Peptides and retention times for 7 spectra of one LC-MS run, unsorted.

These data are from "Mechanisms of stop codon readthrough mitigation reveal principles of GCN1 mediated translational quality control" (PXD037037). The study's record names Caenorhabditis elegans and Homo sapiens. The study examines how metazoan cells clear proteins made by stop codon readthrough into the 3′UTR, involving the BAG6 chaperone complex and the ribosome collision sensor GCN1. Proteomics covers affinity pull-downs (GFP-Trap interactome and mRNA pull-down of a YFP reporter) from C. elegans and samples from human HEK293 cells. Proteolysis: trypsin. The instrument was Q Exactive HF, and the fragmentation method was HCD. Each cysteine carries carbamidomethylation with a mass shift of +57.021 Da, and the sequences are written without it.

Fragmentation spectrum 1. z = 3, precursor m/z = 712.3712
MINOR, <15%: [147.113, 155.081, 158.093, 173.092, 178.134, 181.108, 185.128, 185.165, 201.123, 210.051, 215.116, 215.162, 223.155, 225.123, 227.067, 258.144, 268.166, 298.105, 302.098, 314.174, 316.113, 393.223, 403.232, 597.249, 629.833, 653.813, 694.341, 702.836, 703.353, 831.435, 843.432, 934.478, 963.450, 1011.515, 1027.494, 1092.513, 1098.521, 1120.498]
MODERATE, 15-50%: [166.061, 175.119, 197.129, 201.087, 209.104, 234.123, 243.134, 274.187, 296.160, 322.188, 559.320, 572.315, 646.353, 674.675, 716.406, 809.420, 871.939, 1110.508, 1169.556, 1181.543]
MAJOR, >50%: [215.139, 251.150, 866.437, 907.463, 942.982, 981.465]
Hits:
- IHAAGGQIEDGRVN[Deamidated]GGLNLSR	very strong, 99%
Labelled peaks:
ion	m/z
y1-NH3	158.09
y1	175.12
a2	223.16
b2	251.15
internal-EDG	302.10
b3	322.19
b4	393.22
y11^2	572.32
y12^2	629.83
y20^3	674.68
y7	716.41
y8	831.44
y16^2	843.43
y17^2	871.94
y18^2	907.46
y19^2	942.98
y20^2	1011.52
Retention time: 75.3 min

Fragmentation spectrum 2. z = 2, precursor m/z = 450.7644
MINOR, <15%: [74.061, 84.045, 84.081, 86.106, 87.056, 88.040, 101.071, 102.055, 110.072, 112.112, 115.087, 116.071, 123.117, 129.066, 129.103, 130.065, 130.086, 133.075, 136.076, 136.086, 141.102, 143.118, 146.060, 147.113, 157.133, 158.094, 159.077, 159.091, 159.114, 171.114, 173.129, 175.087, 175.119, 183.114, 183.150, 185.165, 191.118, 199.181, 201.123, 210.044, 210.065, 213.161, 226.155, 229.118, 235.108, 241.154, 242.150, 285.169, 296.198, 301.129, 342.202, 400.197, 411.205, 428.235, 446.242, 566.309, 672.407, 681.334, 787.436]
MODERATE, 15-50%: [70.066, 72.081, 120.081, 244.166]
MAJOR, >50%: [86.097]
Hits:
- LDLIW[Oxidation]PK	strong, 90%
Labelled peaks:
ion	m/z
imm P	70.07
imm K-NH3	84.08
imm L/I	86.10
imm D	88.04
y1-H2O	129.10
y1-NH3	130.09
y1	147.11
imm W	159.09
a2	201.12
y2-H2O	226.16
b2	229.12
y2	244.17
b3	342.20
y3	446.24
y5	672.41
y6	787.44
Retention time: 125.9 min

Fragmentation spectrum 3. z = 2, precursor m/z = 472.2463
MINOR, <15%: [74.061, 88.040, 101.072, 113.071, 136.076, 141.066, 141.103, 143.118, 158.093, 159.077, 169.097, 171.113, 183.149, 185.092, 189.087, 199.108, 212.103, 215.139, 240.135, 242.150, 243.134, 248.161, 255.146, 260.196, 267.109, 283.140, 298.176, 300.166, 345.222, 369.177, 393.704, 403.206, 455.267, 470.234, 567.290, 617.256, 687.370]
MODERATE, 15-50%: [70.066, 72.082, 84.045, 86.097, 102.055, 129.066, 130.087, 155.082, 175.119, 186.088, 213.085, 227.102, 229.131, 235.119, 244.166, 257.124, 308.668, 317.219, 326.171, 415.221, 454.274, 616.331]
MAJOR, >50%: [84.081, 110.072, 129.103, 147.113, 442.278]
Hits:
- AGGAAPAAETK	very strong, 99%
Labelled peaks:
ion	m/z
imm P	70.07
imm T	74.06
imm E-H2O	84.05
imm K-NH3	84.08
a2	101.07
imm E	102.06
b2	129.07
y1-H2O	129.10
y1-NH3	130.09
y1	147.11
a3	158.09
b3	186.09
a4	229.13
internal-AAP	240.14
y2	248.16
b4	257.12
y6^2	308.67
internal-PAAE	369.18
b8	567.29
y6	616.33
y7	687.37
Retention time: 12.5 min

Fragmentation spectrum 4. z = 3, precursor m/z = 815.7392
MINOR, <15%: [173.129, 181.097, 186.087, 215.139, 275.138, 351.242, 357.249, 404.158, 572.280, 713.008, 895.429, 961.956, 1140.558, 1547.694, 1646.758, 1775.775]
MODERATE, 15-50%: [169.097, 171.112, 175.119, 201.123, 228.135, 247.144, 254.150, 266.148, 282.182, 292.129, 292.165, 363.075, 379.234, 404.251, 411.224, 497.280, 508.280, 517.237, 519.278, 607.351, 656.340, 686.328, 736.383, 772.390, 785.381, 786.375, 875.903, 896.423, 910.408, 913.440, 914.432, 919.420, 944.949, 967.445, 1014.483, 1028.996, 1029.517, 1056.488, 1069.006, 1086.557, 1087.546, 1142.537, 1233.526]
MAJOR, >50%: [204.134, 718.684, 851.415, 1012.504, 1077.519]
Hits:
- YKPPAIEVEDYQVQEHDSIGK	very strong, 99%
Labelled peaks:
ion	m/z
y2	204.13
internal-PPA	266.15
b2-NH3	275.14
internal-PAI	282.18
b2	292.17
internal-PPAI	379.23
y4	404.25
internal-PAIE	411.22
internal-PPAIE	508.28
y5	519.28
y6	656.34
y18^3	686.33
y19^3	718.68
y7	785.38
b15^2	895.43
y8-NH3	896.42
y8	913.44
y16^2	944.95
y9	1012.50
y18^2	1029.00
b18-NH3^2	1056.49
y19-NH3^2	1069.01
y19^2	1077.52
y10	1140.56
y13	1547.69
y14	1646.76
Retention time: 94.7 min

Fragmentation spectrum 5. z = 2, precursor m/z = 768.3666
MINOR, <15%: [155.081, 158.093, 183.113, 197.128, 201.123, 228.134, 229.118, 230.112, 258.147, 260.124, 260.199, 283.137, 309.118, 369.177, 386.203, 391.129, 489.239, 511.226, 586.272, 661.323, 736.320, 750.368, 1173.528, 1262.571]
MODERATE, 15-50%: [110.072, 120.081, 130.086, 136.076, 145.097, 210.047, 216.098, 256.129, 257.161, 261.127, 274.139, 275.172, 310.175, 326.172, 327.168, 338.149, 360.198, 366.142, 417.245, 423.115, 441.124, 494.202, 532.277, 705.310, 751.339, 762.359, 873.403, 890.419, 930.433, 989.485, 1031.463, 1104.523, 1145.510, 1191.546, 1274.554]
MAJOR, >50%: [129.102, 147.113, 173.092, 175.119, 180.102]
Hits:
- TATASDVQTEN[Deamidated]GNVK	very strong, 99%
Labelled peaks:
ion	m/z
y1-H2O	129.10
y1-NH3	130.09
a2	145.10
y1	147.11
b2-H2O	155.08
b2	173.09
b3-H2O	256.13
internal-TAS	260.12
b3	274.14
b4-H2O	327.17
y4	417.25
y5	532.28
y6	661.32
y7	762.36
y8-NH3	873.40
y8	890.42
y9	989.49
y10	1104.52
y11-H2O	1173.53
y11	1191.55
y12	1262.57
Retention time: 29.4 min

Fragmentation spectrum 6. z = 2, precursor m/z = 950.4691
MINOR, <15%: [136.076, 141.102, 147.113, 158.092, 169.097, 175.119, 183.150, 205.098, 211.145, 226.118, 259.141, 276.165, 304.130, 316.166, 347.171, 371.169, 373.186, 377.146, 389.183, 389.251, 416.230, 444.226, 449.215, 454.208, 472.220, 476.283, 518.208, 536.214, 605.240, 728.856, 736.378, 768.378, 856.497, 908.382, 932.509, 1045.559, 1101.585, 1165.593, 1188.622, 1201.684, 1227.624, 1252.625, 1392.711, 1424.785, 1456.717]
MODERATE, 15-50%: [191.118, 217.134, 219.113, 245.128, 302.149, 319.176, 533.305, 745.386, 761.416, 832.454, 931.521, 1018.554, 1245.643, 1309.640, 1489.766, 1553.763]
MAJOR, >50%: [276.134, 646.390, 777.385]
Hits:
- AFGAPFGSM[Oxidation]SVADLGSLTR	very strong, 99%
Labelled peaks:
ion	m/z
internal-AP-CO	141.10
y1-NH3	158.09
internal-AP	169.10
y1	175.12
a2	191.12
internal-FG	205.10
internal-PF-CO	217.13
b2	219.11
internal-GAP	226.12
internal-PF	245.13
y2-NH3	259.14
b3	276.13
y2	276.17
internal-PFG	302.15
internal-APF	316.17
a4	319.18
b4	347.17
internal-FGAP	373.19
internal-PFGS	389.18
y3	389.25
a5	416.23
b5	444.23
y4	476.28
y5	533.31
internal-PFGSM[Oxidation]	536.21
y6	646.39
y14^2	728.86
y15-CH4SO^2	745.39
y7	761.42
y15-H2O^2	768.38
y15^2	777.39
y8	832.45
y9	931.52
y10	1018.55
y11-CH4SO	1101.59
y11	1165.59
y12-CH4SO	1188.62
y13-CH4SO	1245.64
y12	1252.63
y13	1309.64
y14-CH4SO	1392.71
y14	1456.72
y15-CH4SO	1489.77
y15	1553.76
Retention time: 141.2 min

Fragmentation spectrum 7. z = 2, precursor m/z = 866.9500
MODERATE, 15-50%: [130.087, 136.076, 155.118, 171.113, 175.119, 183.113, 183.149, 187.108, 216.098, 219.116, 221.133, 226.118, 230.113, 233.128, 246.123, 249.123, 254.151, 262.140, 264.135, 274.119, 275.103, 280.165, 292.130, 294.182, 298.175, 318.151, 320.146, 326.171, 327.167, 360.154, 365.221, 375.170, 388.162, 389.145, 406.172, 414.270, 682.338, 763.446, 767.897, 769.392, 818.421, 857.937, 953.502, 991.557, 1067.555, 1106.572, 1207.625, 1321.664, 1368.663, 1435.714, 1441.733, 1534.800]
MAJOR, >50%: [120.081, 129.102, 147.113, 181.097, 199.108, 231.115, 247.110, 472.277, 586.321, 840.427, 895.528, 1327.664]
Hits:
- PTVNNTDLDRLEAFK	very strong, 99%
Labelled peaks:
ion	m/z
imm F	120.08
y1-H2O	129.10
y1-NH3	130.09
y1	147.11
a2	171.11
b2-H2O	181.10
b2	199.11
b3-H2O	280.17
y2	294.18
b3	298.18
y3	365.22
y6	763.45
y13^2	767.90
y14^2	818.42
p-H2O^2	857.94
y8	991.56
y9	1106.57
y10	1207.63
y11	1321.66
b12	1368.66
y12	1435.71
y13	1534.80
Retention time: 103.2 min